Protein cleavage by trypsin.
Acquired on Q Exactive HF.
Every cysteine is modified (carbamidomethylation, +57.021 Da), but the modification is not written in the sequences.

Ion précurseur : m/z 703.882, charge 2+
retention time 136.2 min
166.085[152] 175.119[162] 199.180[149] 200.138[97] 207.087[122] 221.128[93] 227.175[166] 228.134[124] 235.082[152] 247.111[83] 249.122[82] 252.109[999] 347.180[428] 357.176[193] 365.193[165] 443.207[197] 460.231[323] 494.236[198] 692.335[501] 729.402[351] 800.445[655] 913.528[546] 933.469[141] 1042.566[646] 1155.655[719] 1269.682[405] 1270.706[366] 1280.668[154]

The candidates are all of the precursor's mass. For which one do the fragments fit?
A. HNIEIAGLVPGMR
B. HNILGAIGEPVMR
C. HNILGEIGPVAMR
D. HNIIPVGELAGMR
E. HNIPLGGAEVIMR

A - HNIEIAGLVPGMR. b and y ions with a match: 11 for A, 6 for B, 6 for C, 6 for D and 6 for E.

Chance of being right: 0.99
Peaks accounted for: 175.119: y(1), 200.138: int. NI-28, 228.134: int. NI, 235.082: b(2)-17, 252.109: b(2), 347.180: b(3)-18, 357.176: int. NIE, 365.193: b(3), 443.207: y(4)-17, 460.231: y(4), 494.236: b(4), 729.402: y(7), 800.445: y(8), 913.528: y(9), 1042.566: y(10), 1155.655: y(11), 1269.682: y(12)